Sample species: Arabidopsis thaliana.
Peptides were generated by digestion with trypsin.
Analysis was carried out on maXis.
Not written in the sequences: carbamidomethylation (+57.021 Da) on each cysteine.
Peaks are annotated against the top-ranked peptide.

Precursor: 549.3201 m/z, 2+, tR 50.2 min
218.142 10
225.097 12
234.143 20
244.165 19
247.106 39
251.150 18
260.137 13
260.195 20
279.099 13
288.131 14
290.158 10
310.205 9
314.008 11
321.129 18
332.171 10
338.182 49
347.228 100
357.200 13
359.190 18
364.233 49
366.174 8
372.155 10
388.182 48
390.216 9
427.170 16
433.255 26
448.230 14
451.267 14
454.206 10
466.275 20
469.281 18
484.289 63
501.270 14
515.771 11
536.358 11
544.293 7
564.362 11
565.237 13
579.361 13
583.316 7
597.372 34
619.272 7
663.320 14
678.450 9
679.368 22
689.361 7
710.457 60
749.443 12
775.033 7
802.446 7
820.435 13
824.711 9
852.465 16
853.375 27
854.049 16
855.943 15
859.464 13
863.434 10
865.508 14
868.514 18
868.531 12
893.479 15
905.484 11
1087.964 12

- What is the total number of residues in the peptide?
  The peptide has 9 residues.

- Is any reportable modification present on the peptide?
  Yes, the peptide carries cyclisation to pyroglutamate on the N-terminus.

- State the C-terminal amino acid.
  Lysine, K.

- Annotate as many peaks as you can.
  260.195 [y_2 +LK]; 347.228 [y_3 +S]; 484.289 [y_4 +H]; 597.372 [y_5 +L]; 710.457 [y_6 +L]; 388.182 [b_3 +[Gln->pyro-Glu]-QYI]; 501.270 [b_4 +L]; 466.275 [y_4-H2O]; 579.361 [y_5-H2O]; 820.435 [b_7-H2O]; 247.106 [a_2]; 338.182 [LHS internal]; 364.233 [LLH internal]; 451.267 [LLHS internal]

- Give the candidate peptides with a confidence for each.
  #1 [Gln->pyro-Glu]-QYILLHSLK (confidence 0.99)